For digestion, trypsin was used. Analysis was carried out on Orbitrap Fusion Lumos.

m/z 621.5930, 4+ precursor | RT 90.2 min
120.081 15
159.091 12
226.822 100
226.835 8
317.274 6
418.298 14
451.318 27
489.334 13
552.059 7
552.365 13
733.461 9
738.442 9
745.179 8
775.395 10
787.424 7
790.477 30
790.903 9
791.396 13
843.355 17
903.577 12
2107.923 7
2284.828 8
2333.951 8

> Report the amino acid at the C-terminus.
Lysine (K).

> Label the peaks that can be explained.
451.32	y1
552.37	y2
738.44	y3
790.90	y11^2
418.30	b1
489.33	b2
733.46	b4
790.48	b5
159.09	immonium W

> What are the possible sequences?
{"[TMTpro]-IAMLGIPPSDMSIDWTK[TMTpro]": "99%"}

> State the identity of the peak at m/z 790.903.
m/z 790.903 is due to y11^2, that is, the last 11 residues (PPSDMSIDWTK), charge 2+.

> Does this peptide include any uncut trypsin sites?
Zero missed sites.